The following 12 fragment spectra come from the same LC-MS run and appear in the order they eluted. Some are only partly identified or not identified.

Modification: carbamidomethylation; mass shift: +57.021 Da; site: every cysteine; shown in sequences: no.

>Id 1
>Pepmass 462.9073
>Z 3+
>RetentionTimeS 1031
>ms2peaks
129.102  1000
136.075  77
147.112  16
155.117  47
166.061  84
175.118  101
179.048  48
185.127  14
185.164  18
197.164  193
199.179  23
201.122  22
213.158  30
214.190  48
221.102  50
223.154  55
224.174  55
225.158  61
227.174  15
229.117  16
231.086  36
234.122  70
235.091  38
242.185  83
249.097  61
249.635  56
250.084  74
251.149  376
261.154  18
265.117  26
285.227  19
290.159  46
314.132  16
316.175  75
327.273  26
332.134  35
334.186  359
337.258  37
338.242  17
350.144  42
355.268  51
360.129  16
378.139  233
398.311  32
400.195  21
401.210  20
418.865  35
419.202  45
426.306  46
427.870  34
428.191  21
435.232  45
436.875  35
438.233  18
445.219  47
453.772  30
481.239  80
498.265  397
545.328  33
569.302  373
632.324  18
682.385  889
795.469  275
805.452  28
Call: no peptide assigned

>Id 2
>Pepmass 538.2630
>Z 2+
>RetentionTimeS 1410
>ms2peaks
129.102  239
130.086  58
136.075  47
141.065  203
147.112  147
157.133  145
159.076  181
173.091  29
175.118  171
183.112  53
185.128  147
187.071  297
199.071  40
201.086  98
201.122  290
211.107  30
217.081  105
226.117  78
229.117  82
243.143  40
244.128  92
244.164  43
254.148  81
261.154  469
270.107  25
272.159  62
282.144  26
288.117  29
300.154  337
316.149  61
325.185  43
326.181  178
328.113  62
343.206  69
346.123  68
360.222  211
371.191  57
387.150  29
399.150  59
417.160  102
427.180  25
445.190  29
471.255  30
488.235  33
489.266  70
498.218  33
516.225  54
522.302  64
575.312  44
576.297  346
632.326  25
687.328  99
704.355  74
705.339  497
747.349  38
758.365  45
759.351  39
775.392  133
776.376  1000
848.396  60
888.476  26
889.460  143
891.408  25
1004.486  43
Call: ADIAESQ(deam)VNK
Certainty: almost certain
Formula: C44H74N12O19
Residues the ladder does not order: none
Interpreted peaks: 129.102 [y1-H2O] | 130.086 [y1-NH3] | 147.112 [y1] | 157.133 [internal IA-CO] | 159.076 [a2] | 173.091 [internal AE-CO] | 185.128 [internal IA] | 187.071 [b2] | 199.071 [internal ES-H2O] | 201.086 [internal AE] | 201.122 [internal DI-CO] | 217.081 [internal ES] | 229.117 [internal DI] | 243.143 [y2-H2O] | 244.128 [y2-NH3] | 261.154 [y2] | 270.107 [internal AES-H2O] | 272.159 [a3] | 282.144 [b3-H2O] | 288.117 [internal AES] | 300.154 [b3] | 316.149 [internal SQ(deam)V] | 328.113 [internal ESQ(deam)-H2O] | 346.123 [internal ESQ(deam)] | 360.222 [y3] | 371.191 [b4] | 417.160 [internal AESQ(deam)] | 445.190 [internal ESQ(deam)V] | 471.255 [y4-H2O] | 489.266 [y4] | 576.297 [y5] | 687.328 [y6-H2O] | 705.339 [y6] | 758.365 [y7-H2O] | 759.351 [y7-NH3] | 776.376 [y7] | 889.460 [y8] | 1004.486 [y9]

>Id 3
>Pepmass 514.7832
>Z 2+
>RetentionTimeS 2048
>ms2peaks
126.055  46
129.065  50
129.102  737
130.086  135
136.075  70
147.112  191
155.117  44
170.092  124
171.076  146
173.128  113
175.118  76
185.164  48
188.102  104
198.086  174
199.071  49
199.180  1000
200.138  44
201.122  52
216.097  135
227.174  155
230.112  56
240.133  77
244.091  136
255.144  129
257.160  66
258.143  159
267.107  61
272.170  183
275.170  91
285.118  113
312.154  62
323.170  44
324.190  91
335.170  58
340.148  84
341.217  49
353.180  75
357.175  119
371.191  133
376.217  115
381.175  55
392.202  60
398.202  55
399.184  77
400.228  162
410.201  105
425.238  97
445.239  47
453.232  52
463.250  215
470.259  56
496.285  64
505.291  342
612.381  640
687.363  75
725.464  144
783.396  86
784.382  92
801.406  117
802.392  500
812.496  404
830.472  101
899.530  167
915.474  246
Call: unassigned

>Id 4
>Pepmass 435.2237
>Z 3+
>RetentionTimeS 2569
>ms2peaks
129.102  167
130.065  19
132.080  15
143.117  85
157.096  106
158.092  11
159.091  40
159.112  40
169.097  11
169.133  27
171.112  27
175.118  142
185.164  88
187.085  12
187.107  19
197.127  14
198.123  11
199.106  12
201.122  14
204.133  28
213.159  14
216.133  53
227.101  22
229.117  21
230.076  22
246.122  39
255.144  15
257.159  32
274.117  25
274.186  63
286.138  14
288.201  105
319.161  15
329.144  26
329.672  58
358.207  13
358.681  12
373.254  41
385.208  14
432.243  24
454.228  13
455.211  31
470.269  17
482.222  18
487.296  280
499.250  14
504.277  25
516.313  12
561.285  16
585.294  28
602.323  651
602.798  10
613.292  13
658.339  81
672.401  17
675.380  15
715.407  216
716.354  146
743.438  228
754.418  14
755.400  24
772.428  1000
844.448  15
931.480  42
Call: VSWSKPDTDLR
Certainty: highly likely
Formula: C57H90N16O19
From protein: Titin (Ttn, A2ASS6)
Residues the ladder does not order: P6-D7, T8-D9
Interpreted peaks: 158.092 [y1-NH3] | 159.091 [Imm-W] | 159.112 [a2] | 169.097 [b2-H2O] | 175.118 [y1] | 187.107 [b2] | 288.201 [y2] | 358.681 [y6++] | 504.277 [y4] | 602.798 [y10++] | 716.354 [y6] | 844.448 [y7] | 931.480 [y8]

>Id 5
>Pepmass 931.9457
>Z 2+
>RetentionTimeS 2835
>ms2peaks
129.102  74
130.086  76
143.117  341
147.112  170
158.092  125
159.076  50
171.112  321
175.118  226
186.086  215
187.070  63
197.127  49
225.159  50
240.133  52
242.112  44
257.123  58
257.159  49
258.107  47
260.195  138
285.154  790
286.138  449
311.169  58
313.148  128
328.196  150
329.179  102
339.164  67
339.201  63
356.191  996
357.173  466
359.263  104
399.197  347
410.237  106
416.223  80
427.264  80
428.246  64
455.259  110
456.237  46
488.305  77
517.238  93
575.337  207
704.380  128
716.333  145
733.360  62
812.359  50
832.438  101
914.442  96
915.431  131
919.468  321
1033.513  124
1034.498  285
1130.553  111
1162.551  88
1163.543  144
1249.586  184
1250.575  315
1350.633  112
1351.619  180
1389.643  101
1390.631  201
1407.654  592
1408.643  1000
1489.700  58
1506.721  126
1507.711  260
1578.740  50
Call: AVNAVGTSEN(deam)SQESEVIK
Certainty: about even
Not ruled out: AVN(deam)AVGTSENSQESEVIK - less likely; AVNAVGTSENSQESEVIK at M+1 - less likely
From protein: Myomesin 2 (Myom2, Q14BI5)
Interpreted peaks, assuming the first: 129.102 [y1-H2O] | 130.086 [y1-NH3] | 143.117 [a2] | 147.112 [y1] | 158.092 [internal NA-CO] | 159.076 [internal GT] | 171.112 [b2] | 186.086 [internal NA] | 257.159 [a3] | 258.107 [internal QE] | 260.195 [y2] | 285.154 [b3] | 328.196 [a4] | 329.179 [internal AVGT] | 339.164 [b4-NH3] | 356.191 [b4] | 359.263 [y3] | 427.264 [a5] | 455.259 [b5] | 488.305 [y4] | 575.337 [y5] | 704.380 [y6] | 832.438 [y7] | 919.468 [y8] | 1034.498 [y9] | 1163.543 [y10] | 1250.575 [y11] | 1351.619 [y12] | 1390.631 [y13-H2O] | 1408.643 [y13] | 1489.700 [y14-H2O] | 1507.711 [y14] | 1578.740 [y15]

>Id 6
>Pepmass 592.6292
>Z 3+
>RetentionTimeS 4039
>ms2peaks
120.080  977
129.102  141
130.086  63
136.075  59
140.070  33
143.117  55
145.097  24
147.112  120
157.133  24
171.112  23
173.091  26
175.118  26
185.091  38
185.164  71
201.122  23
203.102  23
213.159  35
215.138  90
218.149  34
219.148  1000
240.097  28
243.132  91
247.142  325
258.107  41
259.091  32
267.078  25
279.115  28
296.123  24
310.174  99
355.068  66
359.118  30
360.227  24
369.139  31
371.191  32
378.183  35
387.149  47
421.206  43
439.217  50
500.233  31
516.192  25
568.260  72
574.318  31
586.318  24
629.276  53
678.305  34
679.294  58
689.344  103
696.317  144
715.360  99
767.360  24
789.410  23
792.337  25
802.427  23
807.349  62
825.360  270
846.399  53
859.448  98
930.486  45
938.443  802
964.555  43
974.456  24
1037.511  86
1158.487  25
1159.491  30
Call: KNLTEEMAGLDENIAK
Certainty: highly likely
Formula: C74H126N20O28S
Residues the ladder does not order: K1-E5, E12-I14
Interpreted peaks: 129.102 [y1-H2O] | 130.086 [y1-NH3] | 147.112 [y1] | 201.122 [y2-NH3] | 218.149 [y2] | 574.318 [y5] | 586.318 [b5] | 689.344 [y6] | 715.360 [b6] | 802.427 [y7] | 846.399 [b7] | 859.448 [y8] | 930.486 [y9] | 974.456 [b9]

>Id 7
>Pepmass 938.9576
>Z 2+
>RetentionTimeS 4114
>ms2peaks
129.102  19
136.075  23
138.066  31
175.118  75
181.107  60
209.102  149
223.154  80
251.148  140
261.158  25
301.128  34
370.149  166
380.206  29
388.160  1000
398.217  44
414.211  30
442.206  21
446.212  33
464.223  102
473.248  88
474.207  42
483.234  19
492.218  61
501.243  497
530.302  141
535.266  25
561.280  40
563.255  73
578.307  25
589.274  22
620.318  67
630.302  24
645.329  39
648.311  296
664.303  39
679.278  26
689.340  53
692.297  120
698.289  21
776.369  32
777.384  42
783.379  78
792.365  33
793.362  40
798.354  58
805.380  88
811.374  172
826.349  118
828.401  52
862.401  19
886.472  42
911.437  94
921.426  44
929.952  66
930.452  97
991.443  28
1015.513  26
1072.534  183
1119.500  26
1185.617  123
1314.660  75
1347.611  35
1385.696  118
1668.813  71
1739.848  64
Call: HAD(-h2o)SVAELGEQIDNLQR
Certainty: about even
Not ruled out: HADS(-h2o)VAELGEQIDNLQR - less likely
Interpreted peaks, assuming the first: 175.118 [y1] | 181.107 [a2] | 209.102 [b2] | 464.223 [a5] | 474.207 [b5-H2O] | 492.218 [b5] | 530.302 [y4] | 563.255 [b6] | 645.329 [y5] | 664.303 [a7] | 692.297 [b7] | 777.384 [a8] | 805.380 [b8] | 862.401 [b9] | 886.472 [y7] | 929.952 [parent-H2O++] | 930.452 [parent-NH3++] | 991.443 [b10] | 1015.513 [y8] | 1072.534 [y9] | 1119.500 [b11] | 1185.617 [y10] | 1314.660 [y11] | 1347.611 [b13] | 1385.696 [y12] | 1668.813 [y15] | 1739.848 [y16]

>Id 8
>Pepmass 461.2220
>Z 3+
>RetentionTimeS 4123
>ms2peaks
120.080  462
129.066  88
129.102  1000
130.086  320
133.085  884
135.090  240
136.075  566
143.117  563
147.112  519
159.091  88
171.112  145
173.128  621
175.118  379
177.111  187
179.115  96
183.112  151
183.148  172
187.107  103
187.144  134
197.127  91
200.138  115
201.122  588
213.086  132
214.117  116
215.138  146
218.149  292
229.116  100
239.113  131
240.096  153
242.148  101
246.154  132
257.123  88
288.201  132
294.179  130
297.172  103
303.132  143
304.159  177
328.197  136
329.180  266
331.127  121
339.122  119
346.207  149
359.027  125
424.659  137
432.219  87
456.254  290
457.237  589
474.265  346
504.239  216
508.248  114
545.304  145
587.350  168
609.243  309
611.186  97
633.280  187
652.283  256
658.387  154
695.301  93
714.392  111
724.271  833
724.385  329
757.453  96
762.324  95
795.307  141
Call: LNDLEDALQQAK plus an aluminium ion in place of three protons (+23.958 Da), site not determined
Certainty: highly likely
From protein: Keratin, type II cytoskeletal 1 (KRT1, P04264)
Interpreted peaks: 129.102 [y1-H2O] | 130.086 [y1-NH3] | 147.112 [y1] | 200.138 [a2] | 201.122 [y2-NH3] | 218.149 [y2] | 294.179 [y5++] | 328.197 [y3-H2O] | 329.180 [y3-NH3] | 346.207 [y3] | 456.254 [y4-H2O] | 457.237 [y4-NH3] | 474.265 [y4] | 587.350 [y5] | 609.243 [b5] | 658.387 [y6] | 724.271 [b6] | 795.307 [b7]

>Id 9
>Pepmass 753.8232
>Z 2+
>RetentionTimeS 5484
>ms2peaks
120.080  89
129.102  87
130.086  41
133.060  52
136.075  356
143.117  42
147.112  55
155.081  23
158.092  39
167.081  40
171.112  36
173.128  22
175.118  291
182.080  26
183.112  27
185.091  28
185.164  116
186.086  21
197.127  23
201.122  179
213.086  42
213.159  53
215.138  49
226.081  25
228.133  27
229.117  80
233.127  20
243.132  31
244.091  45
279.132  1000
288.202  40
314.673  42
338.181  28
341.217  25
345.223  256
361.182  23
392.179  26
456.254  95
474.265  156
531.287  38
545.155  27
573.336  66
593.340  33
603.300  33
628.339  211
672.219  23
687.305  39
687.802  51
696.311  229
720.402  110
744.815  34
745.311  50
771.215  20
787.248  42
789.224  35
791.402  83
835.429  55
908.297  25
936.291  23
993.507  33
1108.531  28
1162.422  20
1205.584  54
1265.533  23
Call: DQGGYEDFVEGLR with a sodium ion in place of a proton (+21.982 Da) (unlocalised)
Certainty: highly likely
From protein: Myosin light chain 1/3, skeletal muscle isoform (Myl1, P05977)
Interpreted peaks: 120.080 [Imm-F] | 136.075 [Imm-Y] | 143.117 [internal GL-CO] | 158.092 [y1-NH3] | 171.112 [internal GL] | 175.118 [y1] | 186.086 [internal QG] | 201.122 [internal VE-CO] | 226.081 [b2-H2O] | 229.117 [internal VE] | 244.091 [b2] | 288.202 [y2] | 345.223 [y3] | 456.254 [y4-H2O] | 474.265 [y4] | 573.336 [y5] | 672.219 [b6] | 687.305 [y12-H2O++] | 687.802 [y12-NH3++] | 696.311 [y12++] | 720.402 [y6] | 744.815 [parent-H2O++] | 745.311 [parent-NH3++] | 787.248 [b7] | 835.429 [y7] | 1162.422 [b10]

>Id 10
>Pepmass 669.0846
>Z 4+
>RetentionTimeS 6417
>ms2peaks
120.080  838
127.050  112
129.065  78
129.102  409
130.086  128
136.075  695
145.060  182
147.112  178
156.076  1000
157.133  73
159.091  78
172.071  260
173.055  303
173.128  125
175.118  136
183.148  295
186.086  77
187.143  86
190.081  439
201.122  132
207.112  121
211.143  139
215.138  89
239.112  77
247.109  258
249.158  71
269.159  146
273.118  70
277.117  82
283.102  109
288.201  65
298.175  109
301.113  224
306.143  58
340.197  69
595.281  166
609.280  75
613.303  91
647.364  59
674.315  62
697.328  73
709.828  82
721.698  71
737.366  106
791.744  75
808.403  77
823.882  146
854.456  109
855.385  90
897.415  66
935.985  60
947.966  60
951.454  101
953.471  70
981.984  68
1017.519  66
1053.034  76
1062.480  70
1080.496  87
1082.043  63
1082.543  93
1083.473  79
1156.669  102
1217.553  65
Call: DGQPLSLGPHIEIVHEGLDYYALH
Certainty: highly likely
Formula: C122H181N31O37
From protein: Titin (Ttn, A2ASS6)
Residues the ladder does not order: D1-G2, P4-L5, S6-L7, P9-V14, G17-Y21
Interpreted peaks: 136.075 [Imm-Y] | 145.060 [a2] | 156.076 [y1] | 173.055 [b2] | 269.159 [y2] | 273.118 [a3] | 283.102 [b3-H2O] | 298.175 [internal PLS] | 301.113 [b3] | 340.197 [y3] | 609.280 [y10++] | 721.698 [y19+++] | 791.744 [y21+++] | 951.454 [y8] | 953.471 [y16++] | 981.984 [y17++] | 1062.480 [y9-H2O] | 1080.496 [y9] | 1082.043 [y19++] | 1082.543 [y19++ isotope] | 1217.553 [y10]

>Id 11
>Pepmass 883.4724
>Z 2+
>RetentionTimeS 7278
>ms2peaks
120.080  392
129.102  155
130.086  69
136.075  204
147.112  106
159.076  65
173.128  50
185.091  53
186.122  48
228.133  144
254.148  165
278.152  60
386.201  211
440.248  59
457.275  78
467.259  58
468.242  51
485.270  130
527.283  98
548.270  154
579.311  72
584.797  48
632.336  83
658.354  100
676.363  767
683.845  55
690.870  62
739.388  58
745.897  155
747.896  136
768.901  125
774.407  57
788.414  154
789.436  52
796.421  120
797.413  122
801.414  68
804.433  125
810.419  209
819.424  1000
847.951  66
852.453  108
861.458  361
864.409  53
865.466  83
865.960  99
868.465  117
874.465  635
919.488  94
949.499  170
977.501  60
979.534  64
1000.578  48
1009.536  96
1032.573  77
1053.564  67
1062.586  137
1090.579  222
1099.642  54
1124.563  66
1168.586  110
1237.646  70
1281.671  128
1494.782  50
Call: not identified

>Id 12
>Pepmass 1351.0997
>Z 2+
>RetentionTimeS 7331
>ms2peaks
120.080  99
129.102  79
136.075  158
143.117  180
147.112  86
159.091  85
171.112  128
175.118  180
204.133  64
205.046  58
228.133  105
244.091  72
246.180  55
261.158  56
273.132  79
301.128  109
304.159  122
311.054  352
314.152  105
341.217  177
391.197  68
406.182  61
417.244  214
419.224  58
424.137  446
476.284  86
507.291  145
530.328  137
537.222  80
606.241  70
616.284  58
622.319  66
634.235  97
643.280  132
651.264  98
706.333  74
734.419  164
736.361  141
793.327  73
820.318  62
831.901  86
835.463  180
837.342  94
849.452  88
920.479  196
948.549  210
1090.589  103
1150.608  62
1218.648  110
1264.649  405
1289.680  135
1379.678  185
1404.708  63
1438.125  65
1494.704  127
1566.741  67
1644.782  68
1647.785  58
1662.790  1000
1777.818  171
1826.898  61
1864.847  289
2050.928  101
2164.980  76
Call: M(ox)CLLN(deam)WSDPADDGGSDITGFIIER at M+2
Certainty: about even
Not ruled out: M(ox)CLLNWSDPADDGGSDITGFIIER at M+3 - less likely
From protein: Titin (Ttn, A2ASS6)
Interpreted peaks, assuming the first: 120.080 [Imm-F] | 159.091 [Imm-W] | 175.118 [y1] | 261.158 [internal FI] | 304.159 [y2] | 417.244 [y3] | 530.328 [y4] | 734.419 [y6] | 831.901 [y16++] | 835.463 [y7] | 948.549 [y8] | 1150.608 [y10] | 1264.649 [y12] | 1379.678 [y13] | 1494.704 [y14] | 1644.782 [y16-H2O] | 1662.790 [y16] | 1777.818 [y17] | 1864.847 [y18] | 2050.928 [y19]

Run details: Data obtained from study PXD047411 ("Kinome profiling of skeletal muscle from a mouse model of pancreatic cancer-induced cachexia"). Source organism: Mus musculus. The sample: strain: C57BL/6J; material: quadriceps muscle; extract: multiplexed kinase inhibitor bead enrichment. The digest was prepared with trypsin. Spectra were acquired by HCD fragmentation; the instrument was Q Exactive HF.